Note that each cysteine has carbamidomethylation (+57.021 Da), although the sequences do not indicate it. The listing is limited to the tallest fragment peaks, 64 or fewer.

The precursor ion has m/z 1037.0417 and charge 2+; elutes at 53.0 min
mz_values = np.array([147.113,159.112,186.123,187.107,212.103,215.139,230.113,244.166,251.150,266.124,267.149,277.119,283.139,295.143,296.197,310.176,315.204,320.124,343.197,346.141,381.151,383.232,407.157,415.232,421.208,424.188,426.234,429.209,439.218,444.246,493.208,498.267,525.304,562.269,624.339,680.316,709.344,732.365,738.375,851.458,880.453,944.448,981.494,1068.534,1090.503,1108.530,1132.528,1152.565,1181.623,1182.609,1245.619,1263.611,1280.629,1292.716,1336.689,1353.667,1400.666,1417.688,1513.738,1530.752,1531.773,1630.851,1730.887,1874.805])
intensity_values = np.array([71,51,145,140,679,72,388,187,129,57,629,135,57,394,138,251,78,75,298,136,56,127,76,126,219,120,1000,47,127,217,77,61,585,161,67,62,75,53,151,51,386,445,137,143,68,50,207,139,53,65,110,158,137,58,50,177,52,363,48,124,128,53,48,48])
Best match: (carb)-SVLTVLHQDWLNGKEYK (99%)
Modifications: carbamylation on the N-terminus | Calculated monoisotopic mass: 2072.0691 Da | Explained intensity: 54% | Bond coverage: 13 of 16 | Order not fixed by the main ion series: S1-V2, D9-W10, G13-K14
Fragment ions:
147.11	y1 +K
310.18	y2 +Y
439.22	y3 +E
624.34	y5 +GK
738.38	y6 +N
851.46	y7 +L
1152.57	y9 +DW
1280.63	y10 +Q
1417.69	y11 +H
709.34	y11(2+)
1530.75	y12 +L
1730.89	y14 +TV
230.11	b2 +(carb)-SV
343.20	b3 +L
444.25	b4 +T
421.21	y3-H2O
1263.61	y10-NH3
1400.67	y11-NH3
1513.74	y12-NH3
212.10	b2-H2O
426.23	b4-H2O
525.30	b5-H2O
315.20	a3
186.12	int(GK)
215.14	int(LT)
251.15	int(LH)
266.12	int(HQ)
381.15	int(HQD)
429.21	int(NGKE)

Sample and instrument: The sample is from Homo sapiens. Sample details: material: lung tissue; clinical group: lung squamous cell carcinoma tumor; method: label-free LC-MS/MS, Q Exactive, basic reversed-phase fractionation; fraction: bRPLC fraction 03. The data were collected using HCD fragmentation.